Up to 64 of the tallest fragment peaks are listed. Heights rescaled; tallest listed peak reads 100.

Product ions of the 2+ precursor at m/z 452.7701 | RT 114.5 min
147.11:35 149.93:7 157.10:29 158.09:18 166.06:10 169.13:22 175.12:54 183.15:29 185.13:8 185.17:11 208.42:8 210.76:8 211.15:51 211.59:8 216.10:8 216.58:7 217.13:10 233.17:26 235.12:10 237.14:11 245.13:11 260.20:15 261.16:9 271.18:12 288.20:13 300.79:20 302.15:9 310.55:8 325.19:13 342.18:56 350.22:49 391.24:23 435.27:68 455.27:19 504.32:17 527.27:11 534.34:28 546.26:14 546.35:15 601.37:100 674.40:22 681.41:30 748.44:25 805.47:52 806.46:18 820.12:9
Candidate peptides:
1. VGFPLMIK - 99%
Mods: none; Molecular formula: C44H73N9O9S; Theoretical neutral mass: 903.5252 Da; Mass error: +0.5 ppm; Explained intensity: 37%; Bonds covered: 7 of 7; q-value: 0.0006; Residues the ladder does not order: none
Ions assigned:
ion	m/z
y1	147.11
b2	157.10
y2	260.20
int. GFP	302.15
int. PLM	342.18
y3	391.24
int. PLMI	455.27
y4	504.32
y5	601.37
y6	748.44
y7	805.47

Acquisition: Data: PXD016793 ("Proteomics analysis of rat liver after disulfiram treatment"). Sample origin: Rattus norvegicus. Recorded for this sample: strain: Sprague-Dawley; material: liver; treatment: disulfiram; dose: 100 mg/kg body weight; medium: standard diet; time: 12 weeks. The proteins underwent trypsin digestion. Peptides were fragmented with HCD and the spectra were recorded on Q Exactive.